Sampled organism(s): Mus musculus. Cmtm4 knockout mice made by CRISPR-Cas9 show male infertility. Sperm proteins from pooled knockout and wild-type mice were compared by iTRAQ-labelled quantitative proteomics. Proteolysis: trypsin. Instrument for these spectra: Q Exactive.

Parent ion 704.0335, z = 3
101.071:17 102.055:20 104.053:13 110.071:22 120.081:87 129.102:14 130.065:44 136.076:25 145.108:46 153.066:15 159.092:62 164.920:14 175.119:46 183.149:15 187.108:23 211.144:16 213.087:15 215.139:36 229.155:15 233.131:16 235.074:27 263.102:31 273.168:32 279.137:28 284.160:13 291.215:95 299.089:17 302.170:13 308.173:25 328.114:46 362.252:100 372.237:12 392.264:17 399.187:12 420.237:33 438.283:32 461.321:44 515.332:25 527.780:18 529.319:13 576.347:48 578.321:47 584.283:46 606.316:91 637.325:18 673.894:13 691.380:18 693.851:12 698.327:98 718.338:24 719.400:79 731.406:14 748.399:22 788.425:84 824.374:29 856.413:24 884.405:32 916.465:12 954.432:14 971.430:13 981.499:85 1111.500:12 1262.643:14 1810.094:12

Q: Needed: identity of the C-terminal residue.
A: Residue: lysine (K).

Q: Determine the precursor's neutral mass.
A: 2109.079 Da; that is (m/z − 1.00728) times 3.

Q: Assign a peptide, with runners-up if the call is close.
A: [+144.1021]-QFWIFDVQNPDDVAK[+144.1021] (very strong, 99%)

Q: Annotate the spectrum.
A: 291.215 is y1 | 362.252 is y2 | 461.321 is y3 | 576.347 is y4 | 691.380 is y5 | 788.425 is y6 | 273.168 is b1 | 420.237 is b2 | 606.316 is b3 | 719.400 is b4 | 981.499 is b6 | 578.321 is a3 | 213.087 is int. PD | 263.102 is int. FD | 328.114 is int. PDD | 101.071 is immonium Q | 120.081 is immonium F | 159.092 is immonium W | 145.108 is whole tag